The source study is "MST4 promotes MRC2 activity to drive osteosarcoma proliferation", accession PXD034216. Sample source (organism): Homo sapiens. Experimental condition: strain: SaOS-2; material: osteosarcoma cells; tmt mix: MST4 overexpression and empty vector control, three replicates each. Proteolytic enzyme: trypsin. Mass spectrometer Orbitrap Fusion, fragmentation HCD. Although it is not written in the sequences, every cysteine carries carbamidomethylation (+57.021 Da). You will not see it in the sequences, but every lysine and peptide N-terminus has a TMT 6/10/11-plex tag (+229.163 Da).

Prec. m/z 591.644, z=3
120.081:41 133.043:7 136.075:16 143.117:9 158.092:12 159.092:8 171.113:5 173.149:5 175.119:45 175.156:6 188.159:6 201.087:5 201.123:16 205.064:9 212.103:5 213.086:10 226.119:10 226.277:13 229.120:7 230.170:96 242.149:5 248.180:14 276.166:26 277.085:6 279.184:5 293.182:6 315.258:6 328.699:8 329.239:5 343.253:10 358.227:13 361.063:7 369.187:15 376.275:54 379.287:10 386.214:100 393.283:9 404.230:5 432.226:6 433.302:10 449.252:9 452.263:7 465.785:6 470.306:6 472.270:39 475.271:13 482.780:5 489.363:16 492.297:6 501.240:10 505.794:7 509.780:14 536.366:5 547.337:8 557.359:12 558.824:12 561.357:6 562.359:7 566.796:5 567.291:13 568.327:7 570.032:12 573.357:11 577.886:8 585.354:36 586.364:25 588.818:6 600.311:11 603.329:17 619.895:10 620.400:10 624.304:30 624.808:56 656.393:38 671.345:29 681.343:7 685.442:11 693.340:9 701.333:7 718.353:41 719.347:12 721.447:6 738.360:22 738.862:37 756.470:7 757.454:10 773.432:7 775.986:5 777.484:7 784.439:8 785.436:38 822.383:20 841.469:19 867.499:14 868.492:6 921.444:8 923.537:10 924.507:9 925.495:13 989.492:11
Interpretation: QNLAEM(ox)GLAVDPNR
Reliability: near certain
Close rivals: none in contention
Modifications: oxidation on M6
Molecular formula: C71[13C]4H126N21[15N]O25S
Matched intensity: 36%
Cleavages seen: 11 of 13
Source protein: Nucleolar protein 16 (NOP16, Q9Y3C1)
Observed mass: 1771.910 Da
Annotated peaks: 386.214 -> y3, 230.170 -> whole tag, 175.119 -> y1, 472.270 -> b2, 785.436 -> b5, 656.393 -> b4, 585.354 -> b3, 671.345 -> y6, 369.187 -> y3-NH3, 358.227 -> b1, 925.495 -> b7-CH4SO, 557.359 -> a3, 158.092 -> y1-NH3, 989.492 -> b7, 600.311 -> y5, 501.240 -> y4, 784.439 -> y7, 568.327 -> b3-NH3, 242.149 -> int GLA